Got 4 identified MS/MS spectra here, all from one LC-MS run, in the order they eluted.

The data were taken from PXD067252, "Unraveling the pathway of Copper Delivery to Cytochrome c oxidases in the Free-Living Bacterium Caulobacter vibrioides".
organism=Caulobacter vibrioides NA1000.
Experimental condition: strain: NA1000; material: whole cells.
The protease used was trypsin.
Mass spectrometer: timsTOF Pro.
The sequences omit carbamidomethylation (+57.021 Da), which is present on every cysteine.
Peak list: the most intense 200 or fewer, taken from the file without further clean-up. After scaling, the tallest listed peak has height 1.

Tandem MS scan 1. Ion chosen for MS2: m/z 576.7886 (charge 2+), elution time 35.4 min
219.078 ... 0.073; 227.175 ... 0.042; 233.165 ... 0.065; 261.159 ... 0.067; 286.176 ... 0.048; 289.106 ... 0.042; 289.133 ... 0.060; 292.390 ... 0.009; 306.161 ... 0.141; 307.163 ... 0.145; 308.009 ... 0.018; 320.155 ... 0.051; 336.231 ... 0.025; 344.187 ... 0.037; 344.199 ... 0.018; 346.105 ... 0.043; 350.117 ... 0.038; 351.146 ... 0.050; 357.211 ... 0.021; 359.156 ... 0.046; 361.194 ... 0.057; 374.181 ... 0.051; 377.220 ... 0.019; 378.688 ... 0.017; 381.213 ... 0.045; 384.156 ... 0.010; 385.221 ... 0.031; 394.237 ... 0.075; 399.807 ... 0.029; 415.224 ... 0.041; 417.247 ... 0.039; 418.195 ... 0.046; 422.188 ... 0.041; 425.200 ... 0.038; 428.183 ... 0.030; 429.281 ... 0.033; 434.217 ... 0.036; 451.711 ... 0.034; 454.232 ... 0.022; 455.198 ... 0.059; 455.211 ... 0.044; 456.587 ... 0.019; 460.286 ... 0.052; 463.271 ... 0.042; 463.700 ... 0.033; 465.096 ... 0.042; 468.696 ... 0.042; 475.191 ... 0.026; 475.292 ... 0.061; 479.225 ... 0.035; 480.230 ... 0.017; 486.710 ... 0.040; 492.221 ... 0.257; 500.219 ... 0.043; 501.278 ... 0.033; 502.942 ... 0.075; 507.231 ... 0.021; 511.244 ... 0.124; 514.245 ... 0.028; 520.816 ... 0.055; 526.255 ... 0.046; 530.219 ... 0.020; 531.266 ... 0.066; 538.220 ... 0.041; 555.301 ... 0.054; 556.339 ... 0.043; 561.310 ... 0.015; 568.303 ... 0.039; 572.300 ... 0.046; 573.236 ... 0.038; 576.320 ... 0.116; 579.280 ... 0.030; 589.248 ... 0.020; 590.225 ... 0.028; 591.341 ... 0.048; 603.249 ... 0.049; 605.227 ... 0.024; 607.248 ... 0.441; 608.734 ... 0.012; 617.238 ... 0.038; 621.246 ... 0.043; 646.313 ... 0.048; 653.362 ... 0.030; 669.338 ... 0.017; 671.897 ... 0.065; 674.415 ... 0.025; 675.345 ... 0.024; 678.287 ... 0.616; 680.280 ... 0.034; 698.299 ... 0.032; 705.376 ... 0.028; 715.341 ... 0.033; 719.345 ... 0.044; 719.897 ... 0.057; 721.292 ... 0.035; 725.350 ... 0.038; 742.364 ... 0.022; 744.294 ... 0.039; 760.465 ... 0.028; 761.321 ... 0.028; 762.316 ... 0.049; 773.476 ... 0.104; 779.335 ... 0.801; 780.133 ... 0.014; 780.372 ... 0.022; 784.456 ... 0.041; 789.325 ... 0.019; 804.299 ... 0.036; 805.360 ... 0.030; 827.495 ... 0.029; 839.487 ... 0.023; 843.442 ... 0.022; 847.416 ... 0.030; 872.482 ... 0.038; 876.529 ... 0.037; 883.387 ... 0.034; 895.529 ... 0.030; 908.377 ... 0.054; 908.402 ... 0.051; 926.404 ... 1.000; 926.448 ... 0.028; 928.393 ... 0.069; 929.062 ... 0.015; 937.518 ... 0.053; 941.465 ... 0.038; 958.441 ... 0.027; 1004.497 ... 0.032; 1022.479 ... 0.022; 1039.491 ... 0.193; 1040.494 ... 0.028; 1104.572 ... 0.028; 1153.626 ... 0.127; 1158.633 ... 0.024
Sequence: ILFTADADMR
Estimated probability: 0.99
Modifications: none; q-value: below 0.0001; Source protein: Uncharacterized protein (CCNA_00729, A0A0H3C7N4)
Fragment annotation: 306.161 (y2); 492.221 (y4); 607.248 (y5); 678.287 (y6); 779.335 (y7); 926.404 (y8); 463.700 (y8^2); 1039.491 (y9); 227.175 (b2); 475.292 (b4); 847.416 (b8); 289.133 (y2-NH3); 475.191 (y4-NH3); 589.248 (y5-H2O); 590.225 (y5-NH3); 761.321 (y7-H2O); 762.316 (y7-NH3); 908.402 (y8-H2O); 455.198 (y8-NH3^2); 1022.479 (y9-NH3); 511.244 (y9-H2O^2); 233.165 (internal-LF-CO); 261.159 (internal-LF); 359.156 (internal-TADA); 1040.494 (y9 M+1)

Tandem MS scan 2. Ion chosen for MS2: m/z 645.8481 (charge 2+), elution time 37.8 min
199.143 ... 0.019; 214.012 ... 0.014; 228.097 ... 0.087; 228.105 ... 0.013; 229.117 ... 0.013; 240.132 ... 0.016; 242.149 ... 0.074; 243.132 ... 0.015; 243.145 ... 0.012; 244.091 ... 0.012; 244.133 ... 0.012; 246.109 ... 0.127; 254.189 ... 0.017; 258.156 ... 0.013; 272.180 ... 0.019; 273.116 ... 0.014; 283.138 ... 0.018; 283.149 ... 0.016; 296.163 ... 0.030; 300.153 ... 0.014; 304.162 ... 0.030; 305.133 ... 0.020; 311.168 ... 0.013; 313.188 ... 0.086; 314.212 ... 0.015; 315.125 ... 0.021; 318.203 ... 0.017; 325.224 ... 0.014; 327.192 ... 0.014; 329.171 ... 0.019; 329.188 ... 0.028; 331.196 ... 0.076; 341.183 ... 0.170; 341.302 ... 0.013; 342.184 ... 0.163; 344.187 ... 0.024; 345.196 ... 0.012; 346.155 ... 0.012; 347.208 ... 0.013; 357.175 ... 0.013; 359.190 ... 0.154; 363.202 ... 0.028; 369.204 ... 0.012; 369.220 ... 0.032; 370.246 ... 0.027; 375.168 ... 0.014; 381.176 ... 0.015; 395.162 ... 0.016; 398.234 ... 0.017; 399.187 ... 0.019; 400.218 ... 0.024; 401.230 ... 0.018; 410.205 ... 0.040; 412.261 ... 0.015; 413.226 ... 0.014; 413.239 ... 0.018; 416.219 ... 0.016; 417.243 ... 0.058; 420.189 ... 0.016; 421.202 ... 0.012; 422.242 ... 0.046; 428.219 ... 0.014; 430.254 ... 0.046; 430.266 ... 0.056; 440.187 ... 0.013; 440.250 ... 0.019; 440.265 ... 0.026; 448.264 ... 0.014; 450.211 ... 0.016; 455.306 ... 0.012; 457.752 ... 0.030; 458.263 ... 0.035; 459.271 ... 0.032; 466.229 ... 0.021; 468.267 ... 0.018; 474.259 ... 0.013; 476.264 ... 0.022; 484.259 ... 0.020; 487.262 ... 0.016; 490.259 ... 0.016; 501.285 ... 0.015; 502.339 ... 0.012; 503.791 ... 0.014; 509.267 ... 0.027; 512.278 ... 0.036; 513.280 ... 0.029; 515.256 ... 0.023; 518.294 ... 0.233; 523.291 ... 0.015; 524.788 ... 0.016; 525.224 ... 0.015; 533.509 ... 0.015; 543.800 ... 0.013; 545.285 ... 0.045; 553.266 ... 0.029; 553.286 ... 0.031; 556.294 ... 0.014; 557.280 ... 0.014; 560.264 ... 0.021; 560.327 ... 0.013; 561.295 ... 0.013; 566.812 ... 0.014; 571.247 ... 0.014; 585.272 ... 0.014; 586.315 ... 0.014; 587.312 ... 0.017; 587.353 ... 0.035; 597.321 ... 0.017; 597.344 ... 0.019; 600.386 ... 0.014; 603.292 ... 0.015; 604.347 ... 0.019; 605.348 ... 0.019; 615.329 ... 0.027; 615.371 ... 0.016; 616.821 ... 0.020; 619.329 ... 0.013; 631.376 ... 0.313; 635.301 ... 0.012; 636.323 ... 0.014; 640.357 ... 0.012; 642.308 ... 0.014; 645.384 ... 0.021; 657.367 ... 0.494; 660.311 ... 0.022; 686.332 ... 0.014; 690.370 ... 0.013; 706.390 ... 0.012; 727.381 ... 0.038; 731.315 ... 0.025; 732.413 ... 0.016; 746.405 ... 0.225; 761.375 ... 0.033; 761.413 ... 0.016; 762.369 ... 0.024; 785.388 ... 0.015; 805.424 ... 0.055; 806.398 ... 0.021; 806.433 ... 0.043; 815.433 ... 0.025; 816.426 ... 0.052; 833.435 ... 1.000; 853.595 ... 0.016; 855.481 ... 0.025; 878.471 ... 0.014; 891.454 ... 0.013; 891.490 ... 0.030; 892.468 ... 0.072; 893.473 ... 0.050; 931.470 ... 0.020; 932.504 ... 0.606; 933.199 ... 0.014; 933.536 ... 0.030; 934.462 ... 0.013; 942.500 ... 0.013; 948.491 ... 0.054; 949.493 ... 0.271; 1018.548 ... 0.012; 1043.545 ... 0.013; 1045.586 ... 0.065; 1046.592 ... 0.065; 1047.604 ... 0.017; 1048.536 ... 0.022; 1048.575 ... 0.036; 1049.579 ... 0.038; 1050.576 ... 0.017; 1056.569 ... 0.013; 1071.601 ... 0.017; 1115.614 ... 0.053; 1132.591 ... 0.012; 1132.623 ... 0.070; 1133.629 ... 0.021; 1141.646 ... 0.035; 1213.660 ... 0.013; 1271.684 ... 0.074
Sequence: SASLVSDLTLER
Estimated probability: 0.99
Modifications: none; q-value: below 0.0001; Source protein: TonB dependent receptor (CCNA_02743, A0A0H3C9W4)
Fragment annotation: 304.162 (y2); 417.243 (y3); 518.294 (y4); 631.376 (y5); 746.405 (y6); 833.435 (y7); 932.504 (y8); 1045.586 (y9); 523.291 (y9^2); 1132.623 (y10); 566.812 (y10^2); 246.109 (b3); 359.190 (b4); 458.263 (b5); 545.285 (b6); 660.311 (b7); 400.218 (y3-NH3); 815.433 (y7-H2O); 457.752 (y8-H2O^2); 228.097 (b3-H2O); 341.183 (b4-H2O); 440.250 (b5-H2O); 642.308 (b7-H2O); 331.196 (a4); 430.266 (a5); 229.117 (internal-DL); 243.132 (internal-LE); 1046.592 (y9 M+1); 1047.604 (y9 M+2); 1133.629 (y10 M+1)

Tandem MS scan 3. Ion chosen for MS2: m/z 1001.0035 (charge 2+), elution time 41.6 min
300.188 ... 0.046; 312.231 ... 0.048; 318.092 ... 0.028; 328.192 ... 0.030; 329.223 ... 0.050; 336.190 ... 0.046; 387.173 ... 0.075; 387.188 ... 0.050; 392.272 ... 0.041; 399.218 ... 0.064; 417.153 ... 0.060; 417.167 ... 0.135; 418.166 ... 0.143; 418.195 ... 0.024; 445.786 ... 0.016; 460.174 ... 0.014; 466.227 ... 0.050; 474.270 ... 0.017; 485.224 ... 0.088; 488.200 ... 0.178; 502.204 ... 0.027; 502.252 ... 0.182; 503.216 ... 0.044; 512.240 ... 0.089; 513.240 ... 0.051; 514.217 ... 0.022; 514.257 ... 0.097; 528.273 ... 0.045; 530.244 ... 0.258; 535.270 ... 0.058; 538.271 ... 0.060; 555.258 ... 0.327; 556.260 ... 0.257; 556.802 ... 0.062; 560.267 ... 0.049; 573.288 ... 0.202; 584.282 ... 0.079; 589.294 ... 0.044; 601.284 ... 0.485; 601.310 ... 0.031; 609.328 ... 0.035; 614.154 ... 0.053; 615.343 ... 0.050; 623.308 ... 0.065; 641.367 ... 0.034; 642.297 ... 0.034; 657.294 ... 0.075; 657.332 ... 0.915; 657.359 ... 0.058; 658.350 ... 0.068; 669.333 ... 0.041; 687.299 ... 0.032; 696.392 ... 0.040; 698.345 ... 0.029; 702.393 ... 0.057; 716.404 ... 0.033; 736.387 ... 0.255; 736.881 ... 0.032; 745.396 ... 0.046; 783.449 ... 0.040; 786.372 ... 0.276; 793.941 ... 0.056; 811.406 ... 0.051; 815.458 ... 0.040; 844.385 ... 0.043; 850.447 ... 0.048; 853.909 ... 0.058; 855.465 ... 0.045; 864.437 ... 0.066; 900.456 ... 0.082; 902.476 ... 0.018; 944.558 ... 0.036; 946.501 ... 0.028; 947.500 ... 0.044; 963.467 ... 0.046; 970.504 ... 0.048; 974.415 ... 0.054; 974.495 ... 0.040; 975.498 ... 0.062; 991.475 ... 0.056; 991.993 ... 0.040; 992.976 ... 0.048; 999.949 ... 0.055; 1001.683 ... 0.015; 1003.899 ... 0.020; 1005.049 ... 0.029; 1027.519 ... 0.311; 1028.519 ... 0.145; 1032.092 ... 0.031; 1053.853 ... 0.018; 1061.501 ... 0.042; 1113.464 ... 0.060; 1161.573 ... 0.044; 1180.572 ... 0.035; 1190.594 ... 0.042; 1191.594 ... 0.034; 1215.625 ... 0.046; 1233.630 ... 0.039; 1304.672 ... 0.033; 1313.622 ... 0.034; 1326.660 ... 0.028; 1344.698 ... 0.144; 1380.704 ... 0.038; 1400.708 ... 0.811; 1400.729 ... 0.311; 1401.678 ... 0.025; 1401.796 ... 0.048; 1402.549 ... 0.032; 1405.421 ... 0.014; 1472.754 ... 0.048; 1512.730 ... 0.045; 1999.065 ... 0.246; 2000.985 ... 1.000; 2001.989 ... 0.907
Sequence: SDVDIAPLYGALEPAAQDR
Estimated probability: 0.99
Modifications: none; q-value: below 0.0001; Source protein: ATP-dependent helicase hrpB (CCNA_01243, A0A0H3C8Z1)
Fragment annotation: 657.332 (y6); 786.372 (y7); 970.504 (y9); 1027.519 (y10); 514.257 (y10^2); 1190.594 (y11); 1400.708 (y13); 736.387 (y14^2); 850.447 (y16^2); 417.167 (b4); 530.244 (b5); 601.284 (b6); 698.345 (b7); 811.406 (b8); 974.495 (b9); 1215.625 (b12); 1512.730 (b15); 512.240 (b5-H2O); 1326.660 (b13-H2O); 502.252 (a5); 573.288 (a6); 991.993 (prec-H2O^2); 2000.985 (prec); 513.240 (b5-H2O M+1); 1028.519 (y10 M+1); 1191.594 (y11 M+1); 2001.989 (prec M+1)

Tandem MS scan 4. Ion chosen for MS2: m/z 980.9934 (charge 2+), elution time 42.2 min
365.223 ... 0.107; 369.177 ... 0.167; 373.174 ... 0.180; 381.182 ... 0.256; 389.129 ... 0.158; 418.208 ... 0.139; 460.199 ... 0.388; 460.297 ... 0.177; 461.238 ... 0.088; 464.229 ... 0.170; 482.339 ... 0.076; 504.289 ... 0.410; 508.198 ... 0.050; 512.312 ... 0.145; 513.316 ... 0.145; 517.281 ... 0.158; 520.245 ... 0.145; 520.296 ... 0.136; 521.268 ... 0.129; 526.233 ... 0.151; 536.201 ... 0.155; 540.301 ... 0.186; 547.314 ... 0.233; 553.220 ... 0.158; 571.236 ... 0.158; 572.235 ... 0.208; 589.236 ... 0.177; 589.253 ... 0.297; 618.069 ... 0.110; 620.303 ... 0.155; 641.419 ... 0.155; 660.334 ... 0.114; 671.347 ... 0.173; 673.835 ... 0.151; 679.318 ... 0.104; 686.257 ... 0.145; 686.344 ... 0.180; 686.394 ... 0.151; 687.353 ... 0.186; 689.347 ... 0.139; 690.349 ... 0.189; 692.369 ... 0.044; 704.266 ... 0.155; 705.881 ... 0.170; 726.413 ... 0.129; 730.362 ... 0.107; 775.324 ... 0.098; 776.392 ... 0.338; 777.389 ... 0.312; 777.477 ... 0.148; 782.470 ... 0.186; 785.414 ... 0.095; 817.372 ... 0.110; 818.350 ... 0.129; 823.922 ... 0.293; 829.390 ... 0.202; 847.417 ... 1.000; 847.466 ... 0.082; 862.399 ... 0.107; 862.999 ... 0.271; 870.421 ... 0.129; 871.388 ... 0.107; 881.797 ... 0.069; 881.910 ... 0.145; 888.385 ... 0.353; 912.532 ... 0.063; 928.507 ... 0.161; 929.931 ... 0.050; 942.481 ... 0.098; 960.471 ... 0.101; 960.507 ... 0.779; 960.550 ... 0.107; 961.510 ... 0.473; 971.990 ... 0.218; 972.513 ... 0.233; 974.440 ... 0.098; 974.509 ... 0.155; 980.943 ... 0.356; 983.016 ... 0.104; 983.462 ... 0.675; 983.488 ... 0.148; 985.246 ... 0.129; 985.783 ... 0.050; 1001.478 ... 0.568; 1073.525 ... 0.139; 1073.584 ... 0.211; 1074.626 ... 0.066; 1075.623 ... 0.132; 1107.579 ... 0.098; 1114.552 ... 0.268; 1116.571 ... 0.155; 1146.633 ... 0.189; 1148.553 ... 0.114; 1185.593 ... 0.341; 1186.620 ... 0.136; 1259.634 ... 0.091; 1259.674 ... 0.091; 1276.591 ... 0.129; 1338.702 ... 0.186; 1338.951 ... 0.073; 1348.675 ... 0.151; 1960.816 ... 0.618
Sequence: LSDGSEIDALLASGQSLER
Estimated probability: 0.99
Modifications: none; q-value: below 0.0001; Source protein: YjgP/YjgQ family membrane permease (CCNA_01214, A0A0H3C6S8)
Fragment annotation: 689.347 (y6); 776.392 (y7); 847.417 (y8); 960.507 (y9); 1073.584 (y10); 1259.674 (y12); 373.174 (b4); 460.199 (b5); 589.253 (b6); 817.372 (b8); 888.385 (b9); 1001.478 (b10); 1114.552 (b11); 1185.593 (b12); 671.347 (y6-H2O); 942.481 (y9-H2O); 571.236 (b6-H2O); 983.462 (b10-H2O); 971.990 (prec-H2O^2); 389.129 (internal-DGSE); 777.389 (y7 M+1); 961.510 (y9 M+1)